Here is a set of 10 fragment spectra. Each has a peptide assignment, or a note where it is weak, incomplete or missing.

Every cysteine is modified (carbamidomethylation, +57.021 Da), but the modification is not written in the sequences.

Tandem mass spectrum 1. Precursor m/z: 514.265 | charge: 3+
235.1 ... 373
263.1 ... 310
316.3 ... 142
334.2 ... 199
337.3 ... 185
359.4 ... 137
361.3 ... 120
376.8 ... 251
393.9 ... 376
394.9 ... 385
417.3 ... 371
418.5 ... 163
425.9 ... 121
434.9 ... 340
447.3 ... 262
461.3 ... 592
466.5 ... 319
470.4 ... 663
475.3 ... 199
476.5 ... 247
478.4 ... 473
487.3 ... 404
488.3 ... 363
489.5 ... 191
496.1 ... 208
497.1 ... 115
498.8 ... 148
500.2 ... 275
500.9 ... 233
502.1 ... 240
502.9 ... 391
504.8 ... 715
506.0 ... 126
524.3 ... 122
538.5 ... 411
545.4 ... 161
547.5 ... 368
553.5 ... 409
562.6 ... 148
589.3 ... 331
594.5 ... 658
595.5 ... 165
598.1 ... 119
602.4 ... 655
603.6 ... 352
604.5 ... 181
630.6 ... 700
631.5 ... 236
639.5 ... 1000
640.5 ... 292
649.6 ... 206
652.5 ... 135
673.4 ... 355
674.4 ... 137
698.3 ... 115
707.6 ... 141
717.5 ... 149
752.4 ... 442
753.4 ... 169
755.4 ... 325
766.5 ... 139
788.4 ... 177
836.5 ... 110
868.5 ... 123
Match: DFALAQAAYTAAQAK as its M+1 isotope (confidence 99%)
Peak annotations:
639.5  y13++
470.4  y5-H2O
752.4  y7
553.5  b11-H2O++
394.9  b8++
235.1  a2
417.3  y4
547.5  y11++
589.3  y6
263.1  b2
500.2  b5-H2O
447.3  b4
376.8  y7++
476.5  b9++
334.2  b3
788.4  b8
753.4  y7 iso1
717.5  b7
562.6  b11++
359.4  b7++
598.1  b12++

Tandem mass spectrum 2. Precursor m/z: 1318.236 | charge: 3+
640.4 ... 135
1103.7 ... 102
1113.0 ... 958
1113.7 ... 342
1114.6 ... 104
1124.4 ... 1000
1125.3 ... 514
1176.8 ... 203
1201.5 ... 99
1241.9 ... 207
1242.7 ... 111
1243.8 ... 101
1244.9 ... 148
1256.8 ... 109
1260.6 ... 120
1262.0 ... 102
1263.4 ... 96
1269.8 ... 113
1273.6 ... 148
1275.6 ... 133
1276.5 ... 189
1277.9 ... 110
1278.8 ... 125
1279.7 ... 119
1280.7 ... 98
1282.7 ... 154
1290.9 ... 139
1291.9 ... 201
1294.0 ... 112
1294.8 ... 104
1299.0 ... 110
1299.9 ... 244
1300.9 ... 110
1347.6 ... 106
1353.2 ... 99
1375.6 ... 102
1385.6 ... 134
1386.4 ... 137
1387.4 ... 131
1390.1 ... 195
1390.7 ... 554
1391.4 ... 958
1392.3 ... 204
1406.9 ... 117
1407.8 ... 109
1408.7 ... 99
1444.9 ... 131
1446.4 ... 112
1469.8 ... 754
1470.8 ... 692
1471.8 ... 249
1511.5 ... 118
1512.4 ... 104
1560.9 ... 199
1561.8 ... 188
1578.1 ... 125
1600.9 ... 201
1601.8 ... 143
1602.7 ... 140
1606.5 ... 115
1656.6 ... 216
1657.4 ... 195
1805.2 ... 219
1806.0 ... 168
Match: KAEAEAAMEAFEGAAEEVEEEEMPEEEEDTPAEPVK as its M+2 isotope (confidence 60%) or something unlisted (confidence 40%)
Peak annotations:
1469.8  y13
1470.8  y13 iso1
1656.6  b30++
1241.9  b23++
1600.9  y14
1601.8  y14 iso1
640.4  y6
1278.8  b12
1260.6  b12-H2O
1279.7  b12 iso1

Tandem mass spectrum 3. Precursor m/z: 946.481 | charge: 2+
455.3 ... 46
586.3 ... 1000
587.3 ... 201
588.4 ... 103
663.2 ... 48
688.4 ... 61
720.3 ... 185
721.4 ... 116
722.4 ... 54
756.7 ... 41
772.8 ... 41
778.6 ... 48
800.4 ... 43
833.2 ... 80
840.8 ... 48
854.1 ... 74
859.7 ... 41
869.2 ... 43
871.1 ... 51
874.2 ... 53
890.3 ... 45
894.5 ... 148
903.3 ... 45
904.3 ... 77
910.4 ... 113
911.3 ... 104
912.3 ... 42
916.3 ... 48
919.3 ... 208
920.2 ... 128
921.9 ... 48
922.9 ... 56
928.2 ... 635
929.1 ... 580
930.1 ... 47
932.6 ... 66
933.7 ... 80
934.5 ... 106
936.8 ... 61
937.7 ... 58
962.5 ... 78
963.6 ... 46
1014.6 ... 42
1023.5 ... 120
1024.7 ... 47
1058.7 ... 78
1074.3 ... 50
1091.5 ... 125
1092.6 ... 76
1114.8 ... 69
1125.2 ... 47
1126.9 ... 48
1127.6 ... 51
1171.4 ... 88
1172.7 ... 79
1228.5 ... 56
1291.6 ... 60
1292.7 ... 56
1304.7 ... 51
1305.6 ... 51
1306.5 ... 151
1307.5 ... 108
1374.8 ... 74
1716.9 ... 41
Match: AISQAESLEELGEM[+15.9949]LVR as its M+1 isotope (confidence 99%)
Peak annotations:
720.3  y6
1091.5  y9
910.4  y16++
1171.4  b11
833.2  y7
962.5  y8
1092.6  y9 iso1
854.1  y15++
1291.6  y11
1292.7  y11 iso1
1228.5  b12
663.2  y5
963.6  y8 iso1
800.4  b8
1716.9  b16

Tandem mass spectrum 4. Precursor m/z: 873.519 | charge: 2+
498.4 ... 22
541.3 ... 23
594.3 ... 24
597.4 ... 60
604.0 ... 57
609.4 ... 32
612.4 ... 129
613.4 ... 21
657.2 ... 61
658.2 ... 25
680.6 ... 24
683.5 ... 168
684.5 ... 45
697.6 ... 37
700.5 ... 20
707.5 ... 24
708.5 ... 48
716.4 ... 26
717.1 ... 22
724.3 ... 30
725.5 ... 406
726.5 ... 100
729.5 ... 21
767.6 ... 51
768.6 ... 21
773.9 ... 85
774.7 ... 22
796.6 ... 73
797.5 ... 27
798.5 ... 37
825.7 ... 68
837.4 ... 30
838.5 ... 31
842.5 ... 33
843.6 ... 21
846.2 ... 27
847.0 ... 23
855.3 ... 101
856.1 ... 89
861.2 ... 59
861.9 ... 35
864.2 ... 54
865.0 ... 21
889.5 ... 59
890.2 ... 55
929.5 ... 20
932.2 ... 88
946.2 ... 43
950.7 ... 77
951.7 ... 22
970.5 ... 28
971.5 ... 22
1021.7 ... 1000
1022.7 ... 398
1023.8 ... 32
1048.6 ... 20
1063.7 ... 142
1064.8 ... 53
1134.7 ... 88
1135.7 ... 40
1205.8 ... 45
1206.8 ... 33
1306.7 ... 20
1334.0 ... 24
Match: ALEVQALPGALPAQLVR (confidence 90%)
Peak annotations:
1021.7  y10
725.5  b7
1022.7  y10 iso1
683.5  y6
1063.7  b11
612.4  b6
726.5  b7 iso1
1134.7  y11
950.7  b10
796.6  y7
1064.8  b11 iso1
708.5  b7-NH3
684.5  y6 iso1
1205.8  y12
1135.7  y11 iso1
697.6  a7
1206.8  y12 iso1
797.5  y7 iso1
594.3  b6-H2O
707.5  b7-H2O
541.3  b5
498.4  y4-NH3
951.7  b10 iso1
613.4  b6 iso1

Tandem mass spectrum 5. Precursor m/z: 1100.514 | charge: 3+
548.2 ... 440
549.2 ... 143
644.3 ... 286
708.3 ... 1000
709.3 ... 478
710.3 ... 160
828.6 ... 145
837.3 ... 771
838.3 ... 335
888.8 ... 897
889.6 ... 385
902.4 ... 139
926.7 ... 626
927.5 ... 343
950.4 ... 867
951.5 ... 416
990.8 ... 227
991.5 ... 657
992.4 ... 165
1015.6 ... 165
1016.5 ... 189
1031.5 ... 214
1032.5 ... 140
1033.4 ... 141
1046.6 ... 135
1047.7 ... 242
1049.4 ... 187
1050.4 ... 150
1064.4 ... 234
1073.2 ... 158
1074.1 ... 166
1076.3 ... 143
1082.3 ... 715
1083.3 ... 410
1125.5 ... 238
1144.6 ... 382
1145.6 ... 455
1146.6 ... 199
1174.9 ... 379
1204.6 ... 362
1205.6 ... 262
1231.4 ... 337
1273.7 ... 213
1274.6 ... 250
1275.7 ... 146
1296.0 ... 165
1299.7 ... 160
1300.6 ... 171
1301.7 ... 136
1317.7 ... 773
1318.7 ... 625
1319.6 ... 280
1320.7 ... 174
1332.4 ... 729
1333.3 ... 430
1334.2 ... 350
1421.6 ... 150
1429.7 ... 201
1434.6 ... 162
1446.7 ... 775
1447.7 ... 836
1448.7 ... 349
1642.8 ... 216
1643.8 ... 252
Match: ATPGADLTTN[+0.9840]YVIEPVSFGEDAVLECPEM[+15.9949]R as its M+1 isotope (confidence 60%) or ATPGADLTTNYVIEPVSFGEDAVLECPEM[+15.9949]R as its M+2 isotope (confidence 30%)
The 1 Da shift has two readings: isotope or deamidation.
Peak annotations under the best match:
708.3  y5
950.4  y7
1447.7  b14
837.3  y6
926.7  y16++
709.3  y5 iso1
548.2  y4
951.5  y7 iso1
1174.9  b23++
1448.7  b14 iso1
1231.4  b24++
838.3  y6 iso1
1643.8  b16
1047.7  y18++
1125.5  b22++
990.8  y17++
1031.5  y8-H2O
1429.7  b14-H2O
1049.4  y8
1300.6  b13-H2O
1421.6  y12
1050.4  y8 iso1
828.6  y14++ or b9
549.2  y4 iso1

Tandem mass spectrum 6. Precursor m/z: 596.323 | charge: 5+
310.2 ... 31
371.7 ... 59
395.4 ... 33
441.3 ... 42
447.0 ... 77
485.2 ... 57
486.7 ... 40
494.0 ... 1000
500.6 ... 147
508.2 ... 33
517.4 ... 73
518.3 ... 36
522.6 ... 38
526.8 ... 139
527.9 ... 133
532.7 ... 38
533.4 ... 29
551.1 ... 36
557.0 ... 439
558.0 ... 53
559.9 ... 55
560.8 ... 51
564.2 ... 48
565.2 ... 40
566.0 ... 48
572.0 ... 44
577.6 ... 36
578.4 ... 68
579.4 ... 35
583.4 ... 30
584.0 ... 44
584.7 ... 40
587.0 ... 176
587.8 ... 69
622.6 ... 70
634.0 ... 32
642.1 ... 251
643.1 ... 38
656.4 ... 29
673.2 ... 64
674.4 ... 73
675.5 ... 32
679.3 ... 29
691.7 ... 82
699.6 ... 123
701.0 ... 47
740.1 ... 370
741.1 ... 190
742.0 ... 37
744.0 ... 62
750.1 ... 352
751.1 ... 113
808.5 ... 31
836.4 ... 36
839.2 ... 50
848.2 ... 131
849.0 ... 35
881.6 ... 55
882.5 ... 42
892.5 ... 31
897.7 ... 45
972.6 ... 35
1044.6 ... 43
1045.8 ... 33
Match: AAQAVSKPGKGEAAMTPVVAPPDKAEVAASK as its M+1 isotope (confidence 90%)
Peak annotations:
494.0  y15+++
557.0  y11++
740.1  y15++
750.1  b16++
642.1  y13++
500.6  b16+++
848.2  b18++
699.6  b15++
691.7  y14++
441.3  b5
656.4  b7

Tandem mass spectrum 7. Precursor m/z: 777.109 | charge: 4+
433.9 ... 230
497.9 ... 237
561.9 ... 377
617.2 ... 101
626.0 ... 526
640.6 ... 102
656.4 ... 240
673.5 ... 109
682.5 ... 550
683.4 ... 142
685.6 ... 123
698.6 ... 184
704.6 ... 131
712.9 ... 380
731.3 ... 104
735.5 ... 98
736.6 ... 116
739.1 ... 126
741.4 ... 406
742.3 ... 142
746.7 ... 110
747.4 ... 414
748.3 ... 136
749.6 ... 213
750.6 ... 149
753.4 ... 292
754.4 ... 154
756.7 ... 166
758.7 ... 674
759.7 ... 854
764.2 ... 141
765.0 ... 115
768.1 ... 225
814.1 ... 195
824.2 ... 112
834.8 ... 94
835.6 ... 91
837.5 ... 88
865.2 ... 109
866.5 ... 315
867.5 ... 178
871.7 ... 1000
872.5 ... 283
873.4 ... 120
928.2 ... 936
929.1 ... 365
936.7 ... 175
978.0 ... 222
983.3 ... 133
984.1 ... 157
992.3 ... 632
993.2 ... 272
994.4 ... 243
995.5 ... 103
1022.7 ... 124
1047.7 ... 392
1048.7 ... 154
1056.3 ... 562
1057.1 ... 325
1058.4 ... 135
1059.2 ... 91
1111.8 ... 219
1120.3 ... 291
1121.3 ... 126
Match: AARPGNDALQQQIDDWMDAFDADQERK as its M+1 isotope (confidence 80%) or AARPGNDALQQQIDDWMDAFDADQ[+0.9840]ERK (confidence 10%)
The 1 Da shift has two readings: isotope or deamidation.
Peak annotations under the best match:
871.7  y14++
928.2  y15++
992.3  y16++
1056.3  y17++
682.5  b7 or b13++
626.0  b12++
747.4  y18+++
561.9  b11++
866.5  b9
753.4  b8
1120.3  y18++
994.4  b10
497.9  b10++
433.9  b9++
814.1  y13++
867.5  b9 iso1
754.4  b8 iso1
995.5  b10 iso1
735.5  b8-H2O

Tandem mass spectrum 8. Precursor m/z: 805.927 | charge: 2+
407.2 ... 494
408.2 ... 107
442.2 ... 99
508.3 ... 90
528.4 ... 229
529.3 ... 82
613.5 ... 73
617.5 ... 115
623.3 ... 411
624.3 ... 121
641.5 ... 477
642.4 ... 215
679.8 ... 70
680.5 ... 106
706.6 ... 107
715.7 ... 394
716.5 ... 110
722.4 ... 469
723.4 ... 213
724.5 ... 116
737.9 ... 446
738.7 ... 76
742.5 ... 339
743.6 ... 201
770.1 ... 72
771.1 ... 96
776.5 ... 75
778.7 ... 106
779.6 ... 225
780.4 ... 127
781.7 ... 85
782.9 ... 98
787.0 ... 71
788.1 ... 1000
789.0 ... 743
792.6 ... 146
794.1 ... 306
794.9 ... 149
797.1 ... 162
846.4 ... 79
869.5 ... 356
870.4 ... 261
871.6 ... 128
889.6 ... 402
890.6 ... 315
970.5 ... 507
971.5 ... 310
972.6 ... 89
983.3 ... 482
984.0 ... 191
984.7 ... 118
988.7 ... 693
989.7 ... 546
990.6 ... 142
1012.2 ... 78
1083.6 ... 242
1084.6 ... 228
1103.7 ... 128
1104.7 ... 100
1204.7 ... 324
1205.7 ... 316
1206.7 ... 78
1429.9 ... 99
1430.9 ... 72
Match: FGLPIITFVDTPGAY (confidence 99%)
Peak annotations:
988.7  b9
989.7  b9 iso1
970.5  y9
407.2  y4
641.5  b6
722.4  y7
623.3  y6
889.6  b8
869.5  y8
742.5  b7
1204.7  b11
971.5  y9 iso1
1083.6  y10
528.4  b5
642.4  b6 iso1
723.4  y7 iso1
743.6  b7 iso1
797.1  p-H2O++
1103.7  b10
624.3  y6 iso1
408.2  y4 iso1
1104.7  b10 iso1
1429.9  b14
508.3  y5
529.3  b5 iso1
613.5  a6
1430.9  b14 iso1

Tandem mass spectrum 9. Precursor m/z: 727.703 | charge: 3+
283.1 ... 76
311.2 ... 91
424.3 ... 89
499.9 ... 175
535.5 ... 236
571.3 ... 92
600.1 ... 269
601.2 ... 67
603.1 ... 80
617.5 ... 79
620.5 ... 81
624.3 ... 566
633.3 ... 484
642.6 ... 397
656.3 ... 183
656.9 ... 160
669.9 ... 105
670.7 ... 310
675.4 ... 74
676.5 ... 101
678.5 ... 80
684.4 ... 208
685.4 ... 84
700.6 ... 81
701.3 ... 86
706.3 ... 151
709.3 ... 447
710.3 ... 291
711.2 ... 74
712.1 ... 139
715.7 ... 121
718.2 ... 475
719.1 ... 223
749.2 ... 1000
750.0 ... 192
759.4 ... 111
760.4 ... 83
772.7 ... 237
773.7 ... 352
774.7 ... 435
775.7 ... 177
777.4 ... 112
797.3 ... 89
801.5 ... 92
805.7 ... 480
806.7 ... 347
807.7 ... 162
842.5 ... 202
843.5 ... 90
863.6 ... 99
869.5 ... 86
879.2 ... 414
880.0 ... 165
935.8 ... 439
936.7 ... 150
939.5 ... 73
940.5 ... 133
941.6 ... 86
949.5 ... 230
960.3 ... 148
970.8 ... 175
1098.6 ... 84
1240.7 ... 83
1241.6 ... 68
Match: FYLM[+15.9949]LGQLEARPGGGGAEAAR as its M+1 isotope (confidence 99%)
Peak annotations:
749.2  y16++
624.3  y19+++
805.7  y17++
718.2  b12++
709.3  b12-H2O++
935.8  y19++
879.2  y18++
600.1  y13++
535.5  y12++
684.4  b5
842.5  y10
656.3  y14++ or a5
499.9  y11++ or y16+++
669.9  b11++
571.3  b4
311.2  b2
843.5  y10 iso1
424.3  b3
869.5  b7
685.4  b5 iso1
678.5  y20+++
283.1  a2

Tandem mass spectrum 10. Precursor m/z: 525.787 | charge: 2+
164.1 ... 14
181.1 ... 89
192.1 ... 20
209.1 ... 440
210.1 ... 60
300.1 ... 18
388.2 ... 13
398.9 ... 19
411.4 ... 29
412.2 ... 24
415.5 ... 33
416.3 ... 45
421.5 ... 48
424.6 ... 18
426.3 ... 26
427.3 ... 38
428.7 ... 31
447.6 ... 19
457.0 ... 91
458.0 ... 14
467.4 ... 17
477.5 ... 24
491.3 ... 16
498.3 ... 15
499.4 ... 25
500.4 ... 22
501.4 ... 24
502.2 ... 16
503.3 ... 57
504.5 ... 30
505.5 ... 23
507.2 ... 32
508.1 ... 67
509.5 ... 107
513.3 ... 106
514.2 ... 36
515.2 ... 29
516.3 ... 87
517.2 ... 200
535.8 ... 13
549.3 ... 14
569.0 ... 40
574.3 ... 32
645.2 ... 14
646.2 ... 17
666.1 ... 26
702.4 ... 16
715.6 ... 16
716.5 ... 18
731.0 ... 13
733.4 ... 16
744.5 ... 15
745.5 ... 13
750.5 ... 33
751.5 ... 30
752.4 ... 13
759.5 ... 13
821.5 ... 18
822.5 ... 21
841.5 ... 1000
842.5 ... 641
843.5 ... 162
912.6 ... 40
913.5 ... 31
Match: HAPGWIAAAR as its M+1 isotope (confidence 99%)
Peak annotations:
841.5  y8
842.5  y8 iso1
209.1  b2
517.2  p-NH3++
457.0  y9++
181.1  a2
516.3  p-H2O++
421.5  y8++
912.6  y9
501.4  y5

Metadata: The sample was obtained from Chlamydomonas reinhardtii. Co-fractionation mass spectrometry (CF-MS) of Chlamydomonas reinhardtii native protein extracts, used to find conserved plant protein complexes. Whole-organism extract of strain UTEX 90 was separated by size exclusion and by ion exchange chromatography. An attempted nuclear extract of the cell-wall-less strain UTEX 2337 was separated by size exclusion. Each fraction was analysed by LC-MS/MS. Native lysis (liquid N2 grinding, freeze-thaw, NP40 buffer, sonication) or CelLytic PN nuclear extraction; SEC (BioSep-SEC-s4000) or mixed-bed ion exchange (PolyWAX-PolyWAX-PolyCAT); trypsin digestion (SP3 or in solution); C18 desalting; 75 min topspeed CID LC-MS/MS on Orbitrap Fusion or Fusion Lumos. The proteins underwent trypsin digestion. Fragment masses are of low resolution, good to about 0.5 m/z.